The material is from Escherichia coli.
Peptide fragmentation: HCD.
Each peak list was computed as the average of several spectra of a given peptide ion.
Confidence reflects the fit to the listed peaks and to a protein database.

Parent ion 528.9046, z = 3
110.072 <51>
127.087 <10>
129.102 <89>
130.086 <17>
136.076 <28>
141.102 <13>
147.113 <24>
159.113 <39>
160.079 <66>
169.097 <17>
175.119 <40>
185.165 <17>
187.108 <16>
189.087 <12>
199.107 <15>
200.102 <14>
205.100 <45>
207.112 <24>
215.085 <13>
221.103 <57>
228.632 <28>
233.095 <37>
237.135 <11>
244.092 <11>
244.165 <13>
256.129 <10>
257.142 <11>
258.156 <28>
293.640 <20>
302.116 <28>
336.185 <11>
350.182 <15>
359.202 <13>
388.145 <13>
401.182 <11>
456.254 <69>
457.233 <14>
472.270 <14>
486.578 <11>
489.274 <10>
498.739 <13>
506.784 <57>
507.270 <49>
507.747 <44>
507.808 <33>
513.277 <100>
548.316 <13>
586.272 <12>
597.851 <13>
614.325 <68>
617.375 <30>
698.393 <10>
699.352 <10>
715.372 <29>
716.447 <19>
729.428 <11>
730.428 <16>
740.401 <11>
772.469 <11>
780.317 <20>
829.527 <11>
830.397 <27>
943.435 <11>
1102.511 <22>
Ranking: {"MTSVGSQDTTGPM[Oxidation]TR": "60%", "something unlisted": "40%"}
Matched peaks:
- 175.119: y_1
- 205.100: a_2
- 215.085: b_2-H2O
- 233.095: b_2
- 258.156: y_2-H2O
- 302.116: b_3-H2O
- 359.202: y_3-CH4SO
- 401.182: b_4-H2O
- 456.254: y_4-CH4SO
- 513.277: y_5-CH4SO
- 614.325: y_6-CH4SO
- 715.372: y_7-CH4SO
- 830.397: y_8-CH4SO
- 1102.511: y_11-CH4SO